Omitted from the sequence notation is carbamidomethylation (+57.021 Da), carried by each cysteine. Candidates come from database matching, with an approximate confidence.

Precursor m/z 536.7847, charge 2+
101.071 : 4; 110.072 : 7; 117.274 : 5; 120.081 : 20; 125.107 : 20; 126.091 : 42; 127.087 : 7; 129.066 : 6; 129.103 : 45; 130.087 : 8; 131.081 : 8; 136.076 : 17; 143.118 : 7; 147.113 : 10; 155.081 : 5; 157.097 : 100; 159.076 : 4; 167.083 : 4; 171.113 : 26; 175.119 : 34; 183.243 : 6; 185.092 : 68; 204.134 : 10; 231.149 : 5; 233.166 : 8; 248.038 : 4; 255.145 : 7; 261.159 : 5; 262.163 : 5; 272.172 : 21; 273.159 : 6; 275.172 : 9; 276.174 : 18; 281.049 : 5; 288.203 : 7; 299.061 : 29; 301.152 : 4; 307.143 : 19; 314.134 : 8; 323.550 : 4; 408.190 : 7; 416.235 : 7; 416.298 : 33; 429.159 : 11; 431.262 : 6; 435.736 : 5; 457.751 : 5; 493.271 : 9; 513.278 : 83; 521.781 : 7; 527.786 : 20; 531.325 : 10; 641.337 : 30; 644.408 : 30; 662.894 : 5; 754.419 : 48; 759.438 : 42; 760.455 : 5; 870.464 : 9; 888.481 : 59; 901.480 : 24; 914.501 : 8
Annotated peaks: no ion series assigned
Proposed peptide: unassigned
Precursor neutral mass: 1071.555 Da

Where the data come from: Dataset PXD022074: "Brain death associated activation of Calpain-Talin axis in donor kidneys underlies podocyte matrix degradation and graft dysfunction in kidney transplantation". The origin of the sample is Homo sapiens. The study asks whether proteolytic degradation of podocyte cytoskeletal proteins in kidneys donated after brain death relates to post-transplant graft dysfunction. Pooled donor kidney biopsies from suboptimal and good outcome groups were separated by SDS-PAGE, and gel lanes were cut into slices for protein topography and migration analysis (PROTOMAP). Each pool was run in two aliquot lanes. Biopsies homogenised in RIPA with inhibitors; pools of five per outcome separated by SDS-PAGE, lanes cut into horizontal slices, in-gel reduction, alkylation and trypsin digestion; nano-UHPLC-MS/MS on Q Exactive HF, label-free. Sample details: run type: fraction series; material: kidney cortex biopsy, pooled; fraction: gel slice 19. Cleavage enzyme: trypsin. Mass spectrometer: Q Exactive HF.